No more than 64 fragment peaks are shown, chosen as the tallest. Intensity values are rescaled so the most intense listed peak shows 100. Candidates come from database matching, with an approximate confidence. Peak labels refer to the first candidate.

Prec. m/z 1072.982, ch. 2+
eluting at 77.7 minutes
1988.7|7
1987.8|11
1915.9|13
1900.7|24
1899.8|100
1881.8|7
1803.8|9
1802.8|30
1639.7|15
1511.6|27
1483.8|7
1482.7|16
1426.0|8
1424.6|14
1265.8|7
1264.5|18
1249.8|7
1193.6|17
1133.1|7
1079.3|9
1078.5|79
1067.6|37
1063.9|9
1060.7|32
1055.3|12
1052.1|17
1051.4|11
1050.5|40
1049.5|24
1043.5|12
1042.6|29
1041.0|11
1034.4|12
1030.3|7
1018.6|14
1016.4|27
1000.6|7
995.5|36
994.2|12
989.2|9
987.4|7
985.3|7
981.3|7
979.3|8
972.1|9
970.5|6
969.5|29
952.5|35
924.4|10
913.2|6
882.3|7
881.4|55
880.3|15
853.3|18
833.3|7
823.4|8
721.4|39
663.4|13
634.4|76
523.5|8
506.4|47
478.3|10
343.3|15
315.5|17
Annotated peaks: 663.4 (y7); 823.4 (y8); 880.3 (y9); 981.3 (y10); 1078.5 (y11); 1193.6 (y12); 1264.5 (y13); 1424.6 (y14); 1511.6 (y15); 1639.7 (y16); 1802.8 (y17); 343.3 (b1); 506.4 (b2); 634.4 (b3); 721.4 (b4); 881.4 (b5); 952.5 (b6); 1067.6 (b7); 1265.8 (b9); 1482.7 (b11); 1899.8 (b16); 1049.5 (b7-H2O); 1050.5 (b7-NH3); 1881.8 (b16-H2O); 478.3 (a2); 1063.9 (p-H2O(2+)); 882.3 (b5 13C); 1051.4 (b7-NH3 13C); 1079.3 (y11 13C); 1483.8 (b11 13C); 1803.8 (y17 13C); 1900.7 (b16 13C)
Rank 1: (tmt)-LYQSC(cam)ADPTGC(cam)GTGSDAR
Certainty: 0.99
Runners-up: n/a
Mods: a TMT 6/10/11-plex tag on the N-terminus, carbamidomethylation on C5 and carbamidomethylation on C11; Formula: C83[13C]4H138N25[15N]O33S2; Calculated monoisotopic mass: 2143.9466 Da; Explained intensity: 66%; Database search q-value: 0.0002; Protein match: Dipeptidyl peptidase 2 (Dpp7, Q9ET22); Protein positions: 338-355; Neutral mass: 2143.949 Da

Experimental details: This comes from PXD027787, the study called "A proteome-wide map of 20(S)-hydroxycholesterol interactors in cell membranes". Organism of origin: Mus musculus. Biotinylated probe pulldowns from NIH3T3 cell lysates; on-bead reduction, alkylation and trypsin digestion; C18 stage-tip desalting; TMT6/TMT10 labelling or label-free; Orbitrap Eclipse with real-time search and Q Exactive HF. Recorded for this sample: strain: NIH3T3; material: cell lysate; extract: biotinylated 20(S)-hydroxycholesterol probe pulldown; method: TMT6plex labelling, real-time search. Digestion was done with trypsin. Fragmentation | CID. Fragment m/z values are accurate only to about 0.5.